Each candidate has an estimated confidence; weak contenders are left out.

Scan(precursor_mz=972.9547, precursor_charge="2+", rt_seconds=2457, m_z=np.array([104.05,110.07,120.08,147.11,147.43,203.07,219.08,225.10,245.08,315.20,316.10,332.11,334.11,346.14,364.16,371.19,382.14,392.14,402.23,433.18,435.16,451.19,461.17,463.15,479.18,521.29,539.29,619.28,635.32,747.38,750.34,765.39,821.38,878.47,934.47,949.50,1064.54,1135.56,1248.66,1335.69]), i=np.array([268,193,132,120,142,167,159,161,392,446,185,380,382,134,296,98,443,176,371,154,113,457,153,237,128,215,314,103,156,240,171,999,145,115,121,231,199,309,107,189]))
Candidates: {"MSDEFSLADALPEHSPAK": "99%"}
Calculated mass: 1943.8935 Da; Order taken from the database: M1-S2, P12-E13, P16-A17
Fragment matches: 104.05 Imm-M, 110.07 Imm-H, 120.08 Imm-F, 147.11 y1, 203.07 int(SD), 219.08 b2, 225.10 int(HS), 245.08 int(DE), 315.20 y3, 316.10 b3-H2O, 332.11 int(SDE), 334.11 b3, 364.16 int(PEH), 371.19 int(LADA), 392.14 int(DEF), 402.23 y4, 435.16 a4, 451.19 int(PEHS), 463.15 b4, 479.18 int(SDEF), 521.29 y5-H2O, 539.29 y5, 619.28 int(PEHSPA), 747.38 y7-H2O, 765.39 y7, 878.47 y8, 949.50 y9, 1064.54 y10, 1135.56 y11, 1248.66 y12, 1335.69 y13

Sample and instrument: Sample details: run type: standard. The fragments were produced by HCD. Material: synthetic peptides.